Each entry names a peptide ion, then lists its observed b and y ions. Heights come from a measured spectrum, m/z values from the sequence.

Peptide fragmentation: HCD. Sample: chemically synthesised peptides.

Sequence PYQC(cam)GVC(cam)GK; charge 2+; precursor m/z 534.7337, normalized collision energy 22
147.113  9 y1
204.134  14 y2
261.123  61 b2
364.165  23 y3
389.182  35 b3
404.676  14 y7^2
463.233  2 y4
486.207  22 y8^2
520.255  22 y5
549.213  11 b4
680.285  53 y6
705.302  15 b6
808.344  100 y7
865.333  11 b7
922.355  2 b8
971.407  42 y8

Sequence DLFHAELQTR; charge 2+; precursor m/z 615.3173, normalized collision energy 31
175.119  7 y1
229.118  19 b2
276.167  4 y2
376.187  2 b3
404.225  6 y3
427.728  100 y7^2
501.262  38 y8^2
513.246  16 b4
517.309  15 y4
557.804  9 y9^2
584.283  9 b5
646.352  36 y5
713.325  4 b6
717.389  97 y6
826.409  3 b7
854.448  52 y7
954.468  3 b8
1001.516  16 y8
1055.516  1 b9

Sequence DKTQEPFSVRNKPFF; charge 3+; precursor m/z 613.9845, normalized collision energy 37
166.086  32 y1
173.092  2 b3^2
244.129  100 b2
301.643  2 b5^2
313.155  46 y2
345.177  33 b3
350.169  4 b6^2
410.207  78 y3
454.261  2 y7^2
473.235  8 b4
497.777  5 y8^2
538.302  11 y4
571.311  9 y9^2
602.278  18 b5
619.838  97 y10^2
652.345  8 y5
684.359  14 y11^2
715.873  7 b12^2
748.388  9 y12^2
798.912  16 y13^2
808.446  15 y6
907.515  9 y7
994.547  28 y8
1141.615  16 y9
1188.601  12 b10
1238.668  61 y10
1367.711  3 y11